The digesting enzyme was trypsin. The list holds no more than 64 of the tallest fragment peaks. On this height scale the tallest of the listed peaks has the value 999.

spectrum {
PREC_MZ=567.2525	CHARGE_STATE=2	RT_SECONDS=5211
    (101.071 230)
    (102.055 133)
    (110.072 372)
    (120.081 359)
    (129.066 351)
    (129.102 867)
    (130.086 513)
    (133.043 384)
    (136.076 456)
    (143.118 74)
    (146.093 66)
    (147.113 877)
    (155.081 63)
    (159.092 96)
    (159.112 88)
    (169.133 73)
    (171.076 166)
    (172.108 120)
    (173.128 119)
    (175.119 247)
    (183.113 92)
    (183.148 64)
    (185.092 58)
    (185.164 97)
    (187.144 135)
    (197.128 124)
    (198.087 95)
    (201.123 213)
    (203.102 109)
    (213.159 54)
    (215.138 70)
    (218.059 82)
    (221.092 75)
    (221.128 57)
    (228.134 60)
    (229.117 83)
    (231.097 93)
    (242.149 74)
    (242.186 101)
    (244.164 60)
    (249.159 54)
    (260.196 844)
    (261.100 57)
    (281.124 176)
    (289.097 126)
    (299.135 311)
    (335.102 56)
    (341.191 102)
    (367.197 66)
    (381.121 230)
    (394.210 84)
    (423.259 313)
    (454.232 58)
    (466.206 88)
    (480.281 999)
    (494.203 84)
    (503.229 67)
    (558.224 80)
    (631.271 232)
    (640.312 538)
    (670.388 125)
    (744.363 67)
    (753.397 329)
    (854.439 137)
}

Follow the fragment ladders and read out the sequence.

The precursor m/z of 567.2525 at charge 2+ translates to a neutral mass of 1132.490 Da.

Series: y; read from: C-terminus; start: water plus a proton (19.018):
y1 147.113: +128.095 = K
y2 260.196: +113.083 = L/I
y3 423.259: +163.063 = Y
y4 480.281: +57.022 = G
y5 631.271: +150.990 = C(+47.98)
y6 744.363: +113.092 = L/I
Gap from the last y ion to MH+: 389.13 = a gap, left open

The b series goes from the N-terminus, and its starting value is a proton (1.007):
b? 129.066: +128.059 = a gap that fits Q, or A + G (order open)
b? 289.097: +160.031 = C(+57.02)
b? 503.229: +214.132 = a gap that fits L/I + T (order open)

Across the two ladders, b 289.097 to the complement of y 744.363: 101.05 = T

These singly charged ions give only part of the sequence: [128.059]C(+57.02)TLC(+47.98)GYLK. L stands for leucine or isoleucine, which have the same mass.

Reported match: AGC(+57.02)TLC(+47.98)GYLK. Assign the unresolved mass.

The gap of 128.059 is AG, calculated 128.059.
Calculated mass 1132.489 Da; observed 1132.490 Da.

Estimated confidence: 90%
Peak identities: y(1) (147.113) | y(2) (260.196) | y(3) (423.259) | y(4) (480.281) | y(5) (631.271) | y(6) (744.363) | b(2) (129.066) | b(3) (289.097) | b(5) (503.229) | y(1)-H2O (129.102) | y(1)-NH3 (130.086) | y(2)-H2O (242.186) | a(2) (101.071) | a(3) (261.100) | int(TL-CO) (187.144) | int(TL-H2O) (197.128) | int(TL) (215.138) | int(GC(+57.02)) (218.059) | int(GY) (221.092) | C(cam) immonium (133.043) | Y immonium (136.076)